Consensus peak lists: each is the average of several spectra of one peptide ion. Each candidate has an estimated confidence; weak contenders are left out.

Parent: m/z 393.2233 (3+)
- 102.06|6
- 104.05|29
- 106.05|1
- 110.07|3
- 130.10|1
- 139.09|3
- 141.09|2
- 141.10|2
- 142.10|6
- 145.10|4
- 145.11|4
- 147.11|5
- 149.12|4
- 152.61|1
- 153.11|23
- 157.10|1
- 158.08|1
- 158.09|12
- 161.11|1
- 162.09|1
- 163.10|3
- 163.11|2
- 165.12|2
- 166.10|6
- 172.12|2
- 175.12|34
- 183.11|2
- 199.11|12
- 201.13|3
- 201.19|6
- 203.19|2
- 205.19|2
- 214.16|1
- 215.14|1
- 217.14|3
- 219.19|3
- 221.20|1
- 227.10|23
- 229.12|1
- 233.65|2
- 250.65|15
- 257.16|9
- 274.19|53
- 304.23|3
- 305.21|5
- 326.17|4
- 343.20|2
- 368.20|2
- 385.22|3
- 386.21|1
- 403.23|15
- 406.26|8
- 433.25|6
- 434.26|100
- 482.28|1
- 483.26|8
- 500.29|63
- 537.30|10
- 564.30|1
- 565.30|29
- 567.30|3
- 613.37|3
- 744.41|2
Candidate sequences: {"(+304.21)-EMLPEVR": "almost certain"}
Modified residues: an iTRAQ 8-plex tag on the N-terminus
Calculated mass: 1176.6479 Da
Matched intensity: 79%
Backbone bonds with an ion: 6 of 6
From protein: Glycerol kinase (glpK, P0A6F3)
Stretches of unproven order: none
Interpreted peaks: 175.12 = y1 | 274.19 = y2 | 403.23 = y3 | 500.29 = y4 | 250.65 = y4++ | 613.37 = y5 | 744.41 = y6 | 434.26 = b1 | 565.30 = b2 | 158.09 = y1-NH3 | 257.16 = y2-NH3 | 385.22 = y3-H2O | 386.21 = y3-NH3 | 482.28 = y4-H2O | 483.26 = y4-NH3 | 406.26 = a1 | 537.30 = a2 | 199.11 = internal PE-CO | 201.13 = internal EV-CO | 227.10 = internal PE | 229.12 = internal EV | 326.17 = internal PEV | 102.06 = Imm-E | 104.05 = Imm-M | 305.21 = tag ion

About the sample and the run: The material is from Escherichia coli. Fragmentation: HCD.